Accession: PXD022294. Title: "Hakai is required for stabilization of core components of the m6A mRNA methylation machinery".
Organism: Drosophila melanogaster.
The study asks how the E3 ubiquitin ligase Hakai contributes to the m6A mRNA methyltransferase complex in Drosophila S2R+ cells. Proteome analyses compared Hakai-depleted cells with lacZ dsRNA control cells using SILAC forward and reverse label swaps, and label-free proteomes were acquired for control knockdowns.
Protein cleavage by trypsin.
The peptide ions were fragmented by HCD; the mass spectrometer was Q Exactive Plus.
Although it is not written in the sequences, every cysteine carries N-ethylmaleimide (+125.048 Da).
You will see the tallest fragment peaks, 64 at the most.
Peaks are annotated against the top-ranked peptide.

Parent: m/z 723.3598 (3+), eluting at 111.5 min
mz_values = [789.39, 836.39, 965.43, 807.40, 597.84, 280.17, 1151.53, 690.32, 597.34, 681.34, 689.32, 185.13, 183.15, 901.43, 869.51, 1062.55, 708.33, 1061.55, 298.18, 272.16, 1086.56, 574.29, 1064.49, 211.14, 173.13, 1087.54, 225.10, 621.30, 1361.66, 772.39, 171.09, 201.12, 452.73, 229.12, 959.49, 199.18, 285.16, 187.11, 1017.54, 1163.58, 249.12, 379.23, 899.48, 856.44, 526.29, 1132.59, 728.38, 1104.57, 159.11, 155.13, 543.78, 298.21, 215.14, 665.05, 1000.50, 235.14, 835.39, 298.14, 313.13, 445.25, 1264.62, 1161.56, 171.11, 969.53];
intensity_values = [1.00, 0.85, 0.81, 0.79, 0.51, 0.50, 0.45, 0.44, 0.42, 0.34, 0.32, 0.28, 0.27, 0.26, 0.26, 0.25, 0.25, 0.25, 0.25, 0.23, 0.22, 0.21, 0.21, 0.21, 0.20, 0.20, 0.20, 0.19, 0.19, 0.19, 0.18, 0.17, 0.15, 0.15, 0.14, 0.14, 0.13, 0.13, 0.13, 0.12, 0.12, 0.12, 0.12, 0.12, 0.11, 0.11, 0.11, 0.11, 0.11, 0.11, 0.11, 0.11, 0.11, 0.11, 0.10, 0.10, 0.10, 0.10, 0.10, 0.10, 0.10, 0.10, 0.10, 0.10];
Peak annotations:
* 185.13 = y1 +R(+10)
* 298.21 = y2 +I
* 445.25 = y3 +M(ox)
* 574.29 = y4 +E
* 689.32 = y5 +D
* 836.39 = y6 +F
* 965.43 = y7 +E
* 1064.49 = y8 +V
* 1151.53 = y9 +S
* 1264.62 = y10 +L
* 1361.66 = y11 +P
* 681.34 = y11 2+
* 225.10 = b2 +SH
* 621.30 = b6
* 708.33 = b7 +S
* 807.40 = b8 +V
* 452.73 = b9 2+ +P
* 1017.54 = b10 +L
* 1104.57 = b11 +S
* 772.39 = y6-CH4SO
* 901.43 = y7-CH4SO
* 1000.50 = y8-CH4SO
* 690.32 = b7-H2O
* 789.39 = b8-H2O
* 1086.56 = b11-H2O
* 543.78 = b11-H2O 2+
* 159.11 = int. VS-CO
* 173.13 = int. LS-CO
* 183.15 = int. PL-CO
* 187.11 = int. VS
* 201.12 = int. LS
* 211.14 = int. PL
* 229.12 = int. EV
* 280.17 = int. PLS-H2O
* 298.14 = int. PAE
* 298.18 = int. PLS
* 526.29 = int. PLSVE
Best hit: SHPAEVSVPLSVEFDEM(ox)IR(+10)
Chance of being right: 0.99
PTMs: oxidation on M17 and a heavy SILAC label on R19; Chemical formula: C88[13C]6H148N20[15N]4O32S; Intensity explained: 70%; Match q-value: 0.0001; Protein: Splicing factor 3A subunit 3 (noi, O46106); Protein's organism: Drosophila melanogaster; Observed mass: 2167.058 Da; Residues whose order the peaks leave open: S1-H2, P3-V6